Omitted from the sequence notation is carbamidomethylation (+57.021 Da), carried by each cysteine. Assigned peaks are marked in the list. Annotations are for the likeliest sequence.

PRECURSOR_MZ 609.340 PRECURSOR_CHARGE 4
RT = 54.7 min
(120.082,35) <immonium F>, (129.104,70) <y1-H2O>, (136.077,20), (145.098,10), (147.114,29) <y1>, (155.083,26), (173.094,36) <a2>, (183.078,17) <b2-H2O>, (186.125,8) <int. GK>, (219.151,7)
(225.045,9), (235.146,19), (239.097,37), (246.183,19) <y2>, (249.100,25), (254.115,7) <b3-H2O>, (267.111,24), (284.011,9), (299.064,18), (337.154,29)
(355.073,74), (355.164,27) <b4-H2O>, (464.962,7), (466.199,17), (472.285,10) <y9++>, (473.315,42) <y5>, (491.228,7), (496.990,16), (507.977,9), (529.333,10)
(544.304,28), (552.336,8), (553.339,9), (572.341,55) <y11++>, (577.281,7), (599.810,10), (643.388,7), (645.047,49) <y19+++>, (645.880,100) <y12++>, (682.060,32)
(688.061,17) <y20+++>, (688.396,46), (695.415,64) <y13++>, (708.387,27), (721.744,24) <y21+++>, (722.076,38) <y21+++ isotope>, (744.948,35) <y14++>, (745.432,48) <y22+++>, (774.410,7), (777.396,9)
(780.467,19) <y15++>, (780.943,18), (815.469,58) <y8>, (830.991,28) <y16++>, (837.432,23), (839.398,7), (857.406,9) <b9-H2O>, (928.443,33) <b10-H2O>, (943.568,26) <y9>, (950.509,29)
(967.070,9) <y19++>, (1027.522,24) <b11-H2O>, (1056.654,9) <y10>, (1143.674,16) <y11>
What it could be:
#1 EAATESGKTAVVFSLKNEVGGLVK	99%
PTMs: none
Molecular formula: C107H180N28O36
Bond coverage: 16 of 23
Source protein: Tryptophan 5-hydroxylase 2 (TPH2, Q8IWU9)
Species: Homo sapiens

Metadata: The sample was sourced from Homo sapiens. Peptides were generated by digestion with trypsin. The fragments were produced by HCD.